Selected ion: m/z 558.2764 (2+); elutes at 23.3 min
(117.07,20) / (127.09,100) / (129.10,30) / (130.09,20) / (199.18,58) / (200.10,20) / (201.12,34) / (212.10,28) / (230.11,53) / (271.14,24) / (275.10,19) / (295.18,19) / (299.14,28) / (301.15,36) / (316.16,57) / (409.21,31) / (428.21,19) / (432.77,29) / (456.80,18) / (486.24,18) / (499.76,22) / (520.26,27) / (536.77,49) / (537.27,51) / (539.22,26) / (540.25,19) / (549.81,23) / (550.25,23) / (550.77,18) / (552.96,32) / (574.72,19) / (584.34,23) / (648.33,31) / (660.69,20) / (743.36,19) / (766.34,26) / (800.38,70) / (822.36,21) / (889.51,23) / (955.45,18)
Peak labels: 409.21 -> y3, 800.38 -> y6, 486.24 -> y7++, 316.16 -> b3, 822.36 -> b7, 129.10 -> y1-H2O, 130.09 -> y1-NH3, 299.14 -> b3-NH3, 117.07 -> a2
Candidate sequences:
  SGK(carb)YDLDFK | 0.75
  (carb)-SGKYDLDFK | 0.10
Localization is not certain.
Neutral mass: 1114.538 Da

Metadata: This one is from Homo sapiens. Conditions of this sample: strain: HepaRG; material: differentiated HepaRG cells. Digestion: trypsin. MS used: 6550 iFunnel Q-TOF LC/MS.